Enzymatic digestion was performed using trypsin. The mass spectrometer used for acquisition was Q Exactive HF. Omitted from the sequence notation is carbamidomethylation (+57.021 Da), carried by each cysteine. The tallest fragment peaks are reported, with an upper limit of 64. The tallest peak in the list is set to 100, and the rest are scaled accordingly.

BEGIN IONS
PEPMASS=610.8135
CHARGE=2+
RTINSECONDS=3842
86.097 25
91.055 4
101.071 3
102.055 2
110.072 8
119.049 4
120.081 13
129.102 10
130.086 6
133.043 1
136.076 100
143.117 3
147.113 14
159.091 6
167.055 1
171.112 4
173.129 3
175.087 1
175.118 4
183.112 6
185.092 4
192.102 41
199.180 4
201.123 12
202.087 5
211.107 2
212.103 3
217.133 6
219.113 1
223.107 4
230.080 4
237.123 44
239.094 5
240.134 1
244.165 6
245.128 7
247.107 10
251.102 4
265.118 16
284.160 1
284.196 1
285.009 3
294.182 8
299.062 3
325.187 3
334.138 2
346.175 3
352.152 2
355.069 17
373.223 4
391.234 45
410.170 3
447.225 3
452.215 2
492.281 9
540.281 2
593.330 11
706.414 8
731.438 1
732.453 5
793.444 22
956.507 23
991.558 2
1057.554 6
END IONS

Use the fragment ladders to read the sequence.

The precursor ion (m/z 610.8135, charge 2+) has a neutral mass of 1219.612 Da.

y series, reading in from the C-terminus, initial value water plus a proton (19.018):
y1 147.113: +128.095 = K
y2 294.182: +147.069 = F
y3 391.234: +97.052 = P
y4 492.281: +101.047 = T
y5 593.330: +101.049 = T
y6 706.414: +113.084 = L/I
y7 793.444: +87.030 = S
y8 956.507: +163.063 = Y
y9 1057.554: +101.047 = T
End of the y ladder to MH+: 163.07 = Y

The sequence assigned to this spectrum is YTYSITTPFK, and its computed mass is 1219.612 Da. The ladders do not distinguish L from I.

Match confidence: 0.99
Identified fragments:
- 86.097: imm(L/I)
- 120.081: imm(F)
- 129.102: y1-H2O
- 130.086: y1-NH3
- 136.076: imm(Y)
- 147.113: y1
- 173.129: internal SI-CO
- 183.112: internal SI-H2O
- 201.123: internal SI
- 217.133: internal PF-CO
- 223.107: internal YS-CO
- 237.123: a2
- 245.128: internal PF
- 247.107: b2-H2O
- 251.102: internal YS
- 265.118: b2
- 294.182: y2
- 334.138: internal TYS-H2O
- 346.175: internal TPF
- 352.152: internal TYS
- 373.223: y3-H2O
- 391.234: y3
- 410.170: b3-H2O
- 447.225: internal TTPF
- 492.281: y4
- 593.330: y5
- 706.414: y6
- 793.444: y7
- 956.507: y8
- 1057.554: y9